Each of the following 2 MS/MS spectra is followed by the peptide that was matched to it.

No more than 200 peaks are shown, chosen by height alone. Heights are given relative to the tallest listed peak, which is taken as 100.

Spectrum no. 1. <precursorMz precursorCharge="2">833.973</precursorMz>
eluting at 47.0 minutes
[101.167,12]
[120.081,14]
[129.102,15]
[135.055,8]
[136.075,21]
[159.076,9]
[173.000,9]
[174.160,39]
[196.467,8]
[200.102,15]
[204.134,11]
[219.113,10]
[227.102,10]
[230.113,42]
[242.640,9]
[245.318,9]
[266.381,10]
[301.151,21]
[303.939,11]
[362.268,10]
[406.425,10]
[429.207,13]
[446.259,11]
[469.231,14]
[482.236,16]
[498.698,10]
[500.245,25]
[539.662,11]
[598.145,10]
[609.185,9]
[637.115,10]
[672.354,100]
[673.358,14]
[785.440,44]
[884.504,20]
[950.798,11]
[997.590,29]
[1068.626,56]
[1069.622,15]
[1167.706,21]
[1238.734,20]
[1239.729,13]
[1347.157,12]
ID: TGAAQAVALVIPELQ[+0.9840]GK
Est. probability: 0.98
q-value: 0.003
Order not shown by the fragments: T1-G2, P12-E13, L14-Q15, G16-K17
Annotated peaks:
- y1-H2O, 129.10
- b2, 159.08
- int AQ, 200.10
- y2, 204.13
- int PE, 227.10
- b3, 230.11
- b4, 301.15
- b5, 429.21
- y4, 446.26
- int PELQ[+0.9840], 469.23
- b6-H2O, 482.24
- b6, 500.25
- y6, 672.35
- y6 iso1, 673.36
- y7, 785.44
- y8, 884.50
- y9, 997.59
- y10, 1068.63
- y10 iso1, 1069.62
- y11, 1167.71
- y12, 1238.73
- y12 iso1, 1239.73

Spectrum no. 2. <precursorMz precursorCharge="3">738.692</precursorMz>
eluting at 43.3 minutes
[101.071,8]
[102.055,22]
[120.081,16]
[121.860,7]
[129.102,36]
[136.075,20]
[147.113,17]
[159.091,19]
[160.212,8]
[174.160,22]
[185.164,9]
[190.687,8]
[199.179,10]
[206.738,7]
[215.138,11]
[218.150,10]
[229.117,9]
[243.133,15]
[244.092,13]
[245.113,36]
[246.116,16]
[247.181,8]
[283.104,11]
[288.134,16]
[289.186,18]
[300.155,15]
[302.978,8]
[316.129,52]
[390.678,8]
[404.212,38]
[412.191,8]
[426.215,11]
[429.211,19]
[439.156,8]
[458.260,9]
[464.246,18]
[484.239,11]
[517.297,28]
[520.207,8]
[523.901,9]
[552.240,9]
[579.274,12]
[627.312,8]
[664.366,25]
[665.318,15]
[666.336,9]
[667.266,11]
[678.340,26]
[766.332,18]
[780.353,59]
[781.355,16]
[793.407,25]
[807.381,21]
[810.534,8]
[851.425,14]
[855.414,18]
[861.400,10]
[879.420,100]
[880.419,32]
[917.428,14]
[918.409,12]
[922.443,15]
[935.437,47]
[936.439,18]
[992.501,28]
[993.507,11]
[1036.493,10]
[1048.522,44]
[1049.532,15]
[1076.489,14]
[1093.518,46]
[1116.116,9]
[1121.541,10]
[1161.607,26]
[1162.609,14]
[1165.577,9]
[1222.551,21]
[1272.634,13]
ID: LGEHN[+0.9840]IDVLEGGEQFIDAEK
Est. probability: 0.85
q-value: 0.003
Order not shown by the fragments: L1-E3, H4-N5, G12-E19
Annotated peaks:
- imm. Q, 101.07
- imm. E, 102.06
- imm. F, 120.08
- y1-H2O, 129.10
- y1, 147.11
- int EGG, 244.09
- b3, 300.16
- b7²⁺, 390.68
- int GEHN[+0.9840], 439.16
- b5, 552.24
- b6, 665.32
- b7, 780.35
- b7 iso1, 781.36
- a8, 851.43
- b8-H2O, 861.40
- b8, 879.42
- b8 iso1, 880.42
- b9, 992.50
- b9 iso1, 993.51
- y9, 1036.49
- y10-NH3, 1076.49
- y10, 1093.52
- b10, 1121.54
- y11, 1222.55

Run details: Conditions of this sample: organism: Homo sapiens; material: ancient dental calculus. Protease for the digest: trypsin.